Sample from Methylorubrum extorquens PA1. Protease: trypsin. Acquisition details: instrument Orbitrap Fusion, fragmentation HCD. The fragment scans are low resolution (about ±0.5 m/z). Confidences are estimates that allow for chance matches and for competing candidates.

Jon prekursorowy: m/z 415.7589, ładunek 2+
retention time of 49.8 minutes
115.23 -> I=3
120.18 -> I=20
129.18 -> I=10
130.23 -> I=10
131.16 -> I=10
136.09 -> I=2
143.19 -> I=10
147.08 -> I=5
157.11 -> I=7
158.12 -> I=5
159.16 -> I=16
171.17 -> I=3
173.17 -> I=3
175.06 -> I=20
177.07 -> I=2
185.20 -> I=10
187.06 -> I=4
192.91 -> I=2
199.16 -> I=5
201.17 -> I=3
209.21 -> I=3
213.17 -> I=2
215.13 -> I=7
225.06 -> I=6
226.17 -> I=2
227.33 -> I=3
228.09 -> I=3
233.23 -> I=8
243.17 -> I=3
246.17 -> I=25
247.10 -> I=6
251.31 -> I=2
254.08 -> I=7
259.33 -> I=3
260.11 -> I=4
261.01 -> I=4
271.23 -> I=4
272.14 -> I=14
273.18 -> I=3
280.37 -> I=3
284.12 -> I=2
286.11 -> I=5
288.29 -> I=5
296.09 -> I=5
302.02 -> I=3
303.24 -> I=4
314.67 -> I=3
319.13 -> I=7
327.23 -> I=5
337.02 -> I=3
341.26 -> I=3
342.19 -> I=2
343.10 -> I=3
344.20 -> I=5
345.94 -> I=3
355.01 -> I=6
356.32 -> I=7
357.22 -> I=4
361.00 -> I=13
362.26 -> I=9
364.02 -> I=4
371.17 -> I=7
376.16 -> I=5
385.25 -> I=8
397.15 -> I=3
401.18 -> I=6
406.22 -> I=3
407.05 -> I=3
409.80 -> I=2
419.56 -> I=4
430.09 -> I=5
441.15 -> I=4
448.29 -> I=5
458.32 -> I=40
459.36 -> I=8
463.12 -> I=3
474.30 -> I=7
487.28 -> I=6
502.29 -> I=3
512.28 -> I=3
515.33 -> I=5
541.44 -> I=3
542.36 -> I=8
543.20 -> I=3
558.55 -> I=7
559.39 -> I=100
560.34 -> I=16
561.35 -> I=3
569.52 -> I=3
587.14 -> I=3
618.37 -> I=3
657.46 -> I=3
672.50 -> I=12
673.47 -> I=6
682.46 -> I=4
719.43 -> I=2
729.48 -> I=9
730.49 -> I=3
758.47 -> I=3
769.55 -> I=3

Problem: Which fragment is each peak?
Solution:
m/z 559.39: y5+
m/z 458.32: y4+
m/z 175.06: y1+
m/z 560.34: y5+ isotope
m/z 159.16: b2+
m/z 272.14: b3+
m/z 672.50: y6+
m/z 131.16: a2+
m/z 729.48: y7+
m/z 459.36: y4+ isotope
m/z 542.36: y5-NH3+
m/z 157.11: y1-H2O+
m/z 673.47: y6+ isotope
m/z 288.29: y2+
m/z 730.49: y7+ isotope

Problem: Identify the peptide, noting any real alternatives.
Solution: TGITGLLR (99%)

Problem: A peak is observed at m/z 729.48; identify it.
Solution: The peak at m/z 729.48 is y7+: the last 7 residues (GITGLLR), charge 1+.

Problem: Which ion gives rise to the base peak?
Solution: m/z 559.39 is due to y5+, that is, the last 5 residues (TGLLR), charge 1+.